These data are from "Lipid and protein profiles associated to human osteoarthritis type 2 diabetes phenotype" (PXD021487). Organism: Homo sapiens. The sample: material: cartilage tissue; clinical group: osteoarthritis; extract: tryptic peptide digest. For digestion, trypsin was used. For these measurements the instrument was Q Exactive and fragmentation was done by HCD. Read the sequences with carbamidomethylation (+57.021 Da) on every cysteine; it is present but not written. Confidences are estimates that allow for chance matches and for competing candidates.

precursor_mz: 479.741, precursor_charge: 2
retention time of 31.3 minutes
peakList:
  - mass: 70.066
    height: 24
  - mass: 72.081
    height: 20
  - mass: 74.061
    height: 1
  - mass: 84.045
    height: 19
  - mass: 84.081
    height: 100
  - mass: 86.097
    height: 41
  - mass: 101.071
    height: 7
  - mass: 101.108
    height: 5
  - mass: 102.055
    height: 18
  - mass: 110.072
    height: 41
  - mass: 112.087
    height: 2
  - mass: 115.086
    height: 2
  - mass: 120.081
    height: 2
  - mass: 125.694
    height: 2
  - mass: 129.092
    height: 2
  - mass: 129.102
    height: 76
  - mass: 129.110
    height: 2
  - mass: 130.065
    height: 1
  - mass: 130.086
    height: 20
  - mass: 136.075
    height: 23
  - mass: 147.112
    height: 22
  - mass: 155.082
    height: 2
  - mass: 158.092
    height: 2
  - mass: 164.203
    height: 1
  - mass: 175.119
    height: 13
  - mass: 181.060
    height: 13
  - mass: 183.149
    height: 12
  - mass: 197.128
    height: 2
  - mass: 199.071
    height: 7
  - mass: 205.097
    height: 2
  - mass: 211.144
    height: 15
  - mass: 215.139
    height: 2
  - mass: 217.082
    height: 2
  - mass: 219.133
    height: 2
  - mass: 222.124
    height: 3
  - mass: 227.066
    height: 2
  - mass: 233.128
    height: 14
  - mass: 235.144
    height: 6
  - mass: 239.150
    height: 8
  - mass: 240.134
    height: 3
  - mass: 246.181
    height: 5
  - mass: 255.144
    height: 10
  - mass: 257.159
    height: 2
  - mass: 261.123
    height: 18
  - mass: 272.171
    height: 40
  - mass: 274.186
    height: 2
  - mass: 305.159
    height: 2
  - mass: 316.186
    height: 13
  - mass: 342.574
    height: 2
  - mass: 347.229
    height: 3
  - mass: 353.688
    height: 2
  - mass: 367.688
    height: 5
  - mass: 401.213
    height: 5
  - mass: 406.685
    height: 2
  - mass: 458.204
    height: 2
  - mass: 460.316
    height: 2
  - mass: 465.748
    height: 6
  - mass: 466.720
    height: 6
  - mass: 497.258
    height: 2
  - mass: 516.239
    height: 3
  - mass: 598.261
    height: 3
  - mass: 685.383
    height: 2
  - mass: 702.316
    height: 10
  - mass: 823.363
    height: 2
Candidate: KQWDEPR
Match confidence: secure, 99%
From protein: Growth/differentiation factor 10 (GDF10, P55107) | Residues: 368-374 | Measured neutral mass: 957.467 Da
Identified fragments: 70.066: imm. P, 84.045: imm. E-H2O, 84.081: imm. K-NH3, 101.071: imm. Q, 101.108: a1, 102.055: imm. E, 112.087: imm. R-NH3, 158.092: y1-NH3, 175.119: y1, 239.150: b2-H2O, 240.134: b2-NH3, 255.144: y2-NH3, 257.159: b2, 272.171: y2, 401.213: y3, 406.685: y6-H2O++, 516.239: y4, 702.316: y5